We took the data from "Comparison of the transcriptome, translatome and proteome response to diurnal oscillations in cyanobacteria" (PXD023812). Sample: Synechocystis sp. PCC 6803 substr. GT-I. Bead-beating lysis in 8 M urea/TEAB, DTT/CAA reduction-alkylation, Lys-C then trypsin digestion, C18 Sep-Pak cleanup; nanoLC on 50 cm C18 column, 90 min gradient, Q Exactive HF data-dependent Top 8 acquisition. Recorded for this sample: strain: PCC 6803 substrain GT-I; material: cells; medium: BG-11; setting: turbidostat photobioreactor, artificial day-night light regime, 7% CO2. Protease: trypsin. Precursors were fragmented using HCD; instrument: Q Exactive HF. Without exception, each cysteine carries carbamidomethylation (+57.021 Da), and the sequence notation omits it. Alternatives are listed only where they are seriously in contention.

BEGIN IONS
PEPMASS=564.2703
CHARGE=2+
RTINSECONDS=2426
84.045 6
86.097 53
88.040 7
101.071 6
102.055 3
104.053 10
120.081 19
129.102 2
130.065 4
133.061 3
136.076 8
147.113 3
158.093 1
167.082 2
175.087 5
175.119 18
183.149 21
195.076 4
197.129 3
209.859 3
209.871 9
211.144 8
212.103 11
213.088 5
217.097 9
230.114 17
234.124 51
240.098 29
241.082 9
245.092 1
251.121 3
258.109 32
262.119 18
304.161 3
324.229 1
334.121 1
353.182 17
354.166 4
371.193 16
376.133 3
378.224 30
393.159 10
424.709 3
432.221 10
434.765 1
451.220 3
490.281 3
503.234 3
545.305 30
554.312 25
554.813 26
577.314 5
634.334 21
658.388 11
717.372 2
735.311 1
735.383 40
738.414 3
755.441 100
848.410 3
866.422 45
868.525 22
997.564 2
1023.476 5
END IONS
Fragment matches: y1 +R (175.119); y4 +AML (490.281); y5 +S (577.314); y6 +G (634.334); y7 +T (735.383); y8 +M (866.422); b2 +NF (262.119); b3 +M (393.159); y1-NH3 (158.093); y7-H2O (717.372); y8-H2O (848.410); y8-H2O++ (424.709); b2-NH3 (245.092); b3-NH3 (376.133); a2 (234.124); imm(L/I) (86.097); imm(M) (104.053); imm(F) (120.081)
Potential peptides:
* NFMTGSAMLR - 99%
Formula: C47H78N14O14S2 | Species: Synechocystis sp. | Neutral mass: 1126.526 Da
Looks chimeric with: QELPILQER, charge 2, m/z 563.32; its peaks: b2 (258.109); y2 (304.161); b3 (371.193); y3 (432.221); y4 (545.305); y5 (658.388); y6 (755.441); y7 (868.525); y8 (997.564)